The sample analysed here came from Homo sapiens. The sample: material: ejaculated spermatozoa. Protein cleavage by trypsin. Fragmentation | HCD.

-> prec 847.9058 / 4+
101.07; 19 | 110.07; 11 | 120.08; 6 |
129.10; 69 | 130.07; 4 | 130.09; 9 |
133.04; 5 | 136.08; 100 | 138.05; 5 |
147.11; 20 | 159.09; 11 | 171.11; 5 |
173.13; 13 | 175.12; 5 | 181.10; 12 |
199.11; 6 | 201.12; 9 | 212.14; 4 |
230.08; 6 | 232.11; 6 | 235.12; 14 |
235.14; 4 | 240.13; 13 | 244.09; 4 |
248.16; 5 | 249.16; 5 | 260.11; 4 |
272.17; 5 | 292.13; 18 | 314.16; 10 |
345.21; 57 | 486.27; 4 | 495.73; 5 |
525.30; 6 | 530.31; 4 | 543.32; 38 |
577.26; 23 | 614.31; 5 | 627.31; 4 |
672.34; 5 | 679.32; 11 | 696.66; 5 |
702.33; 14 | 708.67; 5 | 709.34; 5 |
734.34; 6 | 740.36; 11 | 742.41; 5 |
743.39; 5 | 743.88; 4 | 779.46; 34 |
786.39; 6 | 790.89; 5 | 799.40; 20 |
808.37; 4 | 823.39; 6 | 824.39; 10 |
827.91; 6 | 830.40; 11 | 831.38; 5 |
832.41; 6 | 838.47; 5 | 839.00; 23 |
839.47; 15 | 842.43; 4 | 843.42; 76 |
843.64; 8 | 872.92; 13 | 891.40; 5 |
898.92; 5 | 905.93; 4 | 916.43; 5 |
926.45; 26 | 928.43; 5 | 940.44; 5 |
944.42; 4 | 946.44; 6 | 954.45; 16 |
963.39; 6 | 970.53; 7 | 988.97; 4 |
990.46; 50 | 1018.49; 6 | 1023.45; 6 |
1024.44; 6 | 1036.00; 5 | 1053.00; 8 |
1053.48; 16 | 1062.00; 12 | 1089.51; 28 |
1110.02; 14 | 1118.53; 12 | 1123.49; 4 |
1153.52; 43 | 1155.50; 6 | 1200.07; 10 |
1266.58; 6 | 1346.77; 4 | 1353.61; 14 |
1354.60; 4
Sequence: KEINEKIDGSENKC[Carbamidomethyl]VYQSLYM[Oxidation]GNEPTPTK
Chance of being right: 99%
Bond coverage: 17 of 28
Protein: A-kinase anchor protein 3 (AKAP3, O75969)
Residues: 141-169
Fragment ions:
101.07,imm Q
129.10,y1-H2O
130.09,y1-NH3
133.04,imm C(cam)
136.08,imm Y
147.11,y1
171.11,internal-PT-CO
173.13,internal-SL-CO
181.10,internal-PT-H2O
199.11,internal-PT
201.12,internal-SL
232.11,internal-C[Carbamidomethyl]V-CO
240.13,b2-H2O
244.09,internal-NE
248.16,y2
260.11,internal-C[Carbamidomethyl]V
292.13,internal-YQ
345.21,y3
495.73,y9^2+
525.30,y5-H2O
543.32,y5
577.26,y10^2+
614.31,b5
679.32,b17^3+
742.41,b6
743.39,b13^2+
786.39,y7
823.39,b14^2+
838.47,b7-NH3
843.42,y8
843.64,precursor-NH3^4+
872.92,b15^2+
926.45,y9-CH4SO
954.45,b16^2+
970.53,b8
990.46,y9
1018.49,b17^2+
1053.00,b18-H2O^2+
1053.48,b18-NH3^2+
1062.00,b18^2+
1089.51,y10-CH4SO
1110.02,b19-NH3^2+
1153.52,y10
1200.07,b20^2+
1353.61,y12